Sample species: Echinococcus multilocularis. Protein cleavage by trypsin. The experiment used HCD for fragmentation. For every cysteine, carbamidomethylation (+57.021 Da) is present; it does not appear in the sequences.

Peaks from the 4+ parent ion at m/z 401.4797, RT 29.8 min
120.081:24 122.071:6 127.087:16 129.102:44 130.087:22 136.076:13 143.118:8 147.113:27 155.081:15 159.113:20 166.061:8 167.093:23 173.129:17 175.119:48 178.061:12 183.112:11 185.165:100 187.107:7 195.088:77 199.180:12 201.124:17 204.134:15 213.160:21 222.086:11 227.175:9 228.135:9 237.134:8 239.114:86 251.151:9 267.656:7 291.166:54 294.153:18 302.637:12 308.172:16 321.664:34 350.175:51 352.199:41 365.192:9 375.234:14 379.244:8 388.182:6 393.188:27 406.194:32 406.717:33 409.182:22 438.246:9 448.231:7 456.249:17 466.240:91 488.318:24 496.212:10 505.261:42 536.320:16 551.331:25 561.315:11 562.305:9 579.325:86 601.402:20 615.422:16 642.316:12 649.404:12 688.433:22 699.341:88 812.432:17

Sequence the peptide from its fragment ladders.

Neutral precursor mass: 1601.890 Da, from m/z 401.4797 at charge 4+.

Start at 19.018 (water plus a proton) and follow the y series from the C-terminus:
y1 147.113: +128.095 = K
y2 204.134: +57.021 = G
y3 291.166: +87.032 = S
y4 406.194: +115.028 = D
y5 505.261: +99.067 = V
y6 642.316: +137.055 = H
y7 699.341: +57.025 = G
y8 812.432: +113.091 = L/I
Last y ion to whole peptide (MH+): 790.46 = unidentified residues

The b series goes from the N-terminus, and its starting value is a proton (1.007):
b2 239.114: +238.107 = possibly H + T (order not shown)
b3 352.199: +113.085 = L/I
b4 466.240: +114.041 = N
b5 579.325: +113.085 = L/I

Between the cleavages of b 579.325 and y 812.432, by the precursor mass: 212.15 = possibly L/I + V (order not shown)

Result: (238.107 Da)LNL(212.15 Da)LGHVDSGK, incomplete where a mass is shown. L = Leu or Ile.

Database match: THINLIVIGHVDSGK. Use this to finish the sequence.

238.107 = TH (calculated 238.107)
212.15 = IV (calculated 212.152)
Whole peptide: calculated 1601.889 Da, measured 1601.890.

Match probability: 99%
Peak identities: y1-H2O (129.10), y1-NH3 (130.09), y1 (147.11), internal IV-CO (185.17), y2-NH3 (187.11), y4-NH3^2 (195.09), internal LI-CO (199.18), y2 (204.13), internal IV (213.16), internal LI (227.18), internal IN (228.14), internal HV (237.13), b2 (239.11), internal HI (251.15), y3 (291.17), internal GHV (294.15), internal IGH (308.17), y6^2 (321.66), y7^2 (350.18), b3 (352.20), internal HIN (365.19), y4-H2O (388.18), y4 (406.19), y8^2 (406.72), internal GHVD (409.18), b12^3 (438.25), b4-H2O (448.23), y9^2 (456.25), b4 (466.24), y5 (505.26), a5 (551.33), b5-H2O (561.32), b5 (579.33), y6 (642.32), y7 (699.34), y8 (812.43)